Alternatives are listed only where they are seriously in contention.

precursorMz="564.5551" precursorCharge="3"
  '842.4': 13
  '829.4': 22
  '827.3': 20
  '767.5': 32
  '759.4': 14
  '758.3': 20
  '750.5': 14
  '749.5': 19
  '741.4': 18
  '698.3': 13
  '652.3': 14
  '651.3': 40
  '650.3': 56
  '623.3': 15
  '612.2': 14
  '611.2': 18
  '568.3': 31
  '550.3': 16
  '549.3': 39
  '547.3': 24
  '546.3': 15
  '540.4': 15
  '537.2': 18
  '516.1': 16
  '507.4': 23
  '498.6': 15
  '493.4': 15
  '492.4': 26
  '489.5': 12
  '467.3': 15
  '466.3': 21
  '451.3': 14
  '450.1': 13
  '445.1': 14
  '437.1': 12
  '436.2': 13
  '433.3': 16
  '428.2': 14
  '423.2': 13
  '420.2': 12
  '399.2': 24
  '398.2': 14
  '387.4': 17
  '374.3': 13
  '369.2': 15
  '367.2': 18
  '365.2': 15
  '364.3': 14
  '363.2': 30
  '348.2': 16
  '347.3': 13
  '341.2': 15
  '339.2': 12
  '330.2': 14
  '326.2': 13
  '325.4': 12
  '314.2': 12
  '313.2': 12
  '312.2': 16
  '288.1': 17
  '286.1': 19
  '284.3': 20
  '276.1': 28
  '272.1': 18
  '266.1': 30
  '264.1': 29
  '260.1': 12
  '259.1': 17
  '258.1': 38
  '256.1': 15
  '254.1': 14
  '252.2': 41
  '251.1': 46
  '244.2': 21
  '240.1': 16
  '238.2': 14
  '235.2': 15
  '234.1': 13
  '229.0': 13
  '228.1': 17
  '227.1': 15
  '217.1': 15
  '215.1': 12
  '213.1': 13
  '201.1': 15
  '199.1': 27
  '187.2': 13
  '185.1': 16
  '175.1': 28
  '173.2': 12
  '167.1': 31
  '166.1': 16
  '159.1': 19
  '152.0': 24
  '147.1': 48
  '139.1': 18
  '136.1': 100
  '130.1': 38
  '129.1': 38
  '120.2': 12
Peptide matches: {"S(ph)PPCEDFSVTGESEK": 0.55, "SPPCEDFS(ph)VTGESEK": 0.40}
Too few site-determining ions to place the modification firmly.
Taxon: Mus musculus
What each peak is (first sequence): y1-H2O = 129.1, y1-NH3 = 130.1, y1 = 147.1, b2-H3PO4 = 167.1, y2-H2O = 258.1, b3-H3PO4 = 264.1, y2 = 276.1, y3 = 363.2, b4-H3PO4 = 367.2, y5 = 549.3, y5 iso1 = 550.3, b6-H3PO4 = 611.2, y6 = 650.3

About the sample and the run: The sample was prepared from Mus musculus. The instrument was Orbitrap Fusion Lumos. Expect fragment mass errors of up to 0.5 m/z.